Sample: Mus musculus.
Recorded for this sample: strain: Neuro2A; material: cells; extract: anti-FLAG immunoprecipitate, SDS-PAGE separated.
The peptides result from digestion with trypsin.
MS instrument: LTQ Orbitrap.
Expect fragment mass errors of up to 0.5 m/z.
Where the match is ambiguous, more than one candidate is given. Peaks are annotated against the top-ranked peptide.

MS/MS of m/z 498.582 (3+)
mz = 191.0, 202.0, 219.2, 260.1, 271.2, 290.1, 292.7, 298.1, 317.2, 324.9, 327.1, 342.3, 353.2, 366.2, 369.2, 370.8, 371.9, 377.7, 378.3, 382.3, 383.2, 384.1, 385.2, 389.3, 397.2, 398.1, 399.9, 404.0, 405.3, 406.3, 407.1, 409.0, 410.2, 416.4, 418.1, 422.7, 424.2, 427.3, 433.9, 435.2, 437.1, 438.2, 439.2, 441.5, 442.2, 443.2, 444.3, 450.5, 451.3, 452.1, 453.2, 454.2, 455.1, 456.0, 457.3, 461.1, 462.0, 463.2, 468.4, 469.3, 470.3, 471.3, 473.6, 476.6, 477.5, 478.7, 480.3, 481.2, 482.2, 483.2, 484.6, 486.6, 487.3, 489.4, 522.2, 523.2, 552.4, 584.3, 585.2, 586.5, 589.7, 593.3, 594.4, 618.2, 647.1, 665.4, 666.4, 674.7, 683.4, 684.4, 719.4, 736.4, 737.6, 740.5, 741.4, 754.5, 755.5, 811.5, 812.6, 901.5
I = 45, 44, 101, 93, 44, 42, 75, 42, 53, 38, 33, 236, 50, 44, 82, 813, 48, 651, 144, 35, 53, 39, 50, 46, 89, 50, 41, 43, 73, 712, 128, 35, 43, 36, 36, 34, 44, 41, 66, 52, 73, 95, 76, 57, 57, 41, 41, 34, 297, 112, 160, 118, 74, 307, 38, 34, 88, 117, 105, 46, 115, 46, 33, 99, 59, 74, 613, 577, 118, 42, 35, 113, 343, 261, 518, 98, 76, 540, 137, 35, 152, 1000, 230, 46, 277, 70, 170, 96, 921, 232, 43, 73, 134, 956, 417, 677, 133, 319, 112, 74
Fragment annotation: {"y4": 522.2, "y5 +A": 593.3, "y6 +F": 740.5, "y6²⁺": 370.8, "y7 +A": 811.5, "y7²⁺": 406.3, "y8²⁺ +V": 456.0, "y11²⁺ +PVA": 589.7, "y12²⁺ +D": 647.1, "b3 +SND": 317.2, "b6 +PVA": 584.3, "b7 +V": 683.4, "b7²⁺": 342.3, "b8 +A": 754.5, "b8²⁺": 377.7, "b9 +F": 901.5, "b9²⁺": 451.3, "b13²⁺": 674.7, "y3-H2O": 389.3, "b4-NH3": 397.2, "b8-H2O": 736.4, "y4 isotope": 523.2, "b6 isotope": 585.2, "y5 isotope": 594.4, "b7 isotope": 684.4, "y6 isotope": 741.4, "b8 isotope": 755.5, "y7 isotope": 812.6}
ID: SNDPVAVAFADM[Oxidation]LK (prob. 0.99)
Modifications: oxidation on M12; Chemical formula: C65H104N16O22S; Calculated mass: 1492.7232 Da; Taxon: Mus musculus; Precursor neutral mass: 1492.724 Da; Residues the ladder does not order: S1-N2, P4-A6, D11-L13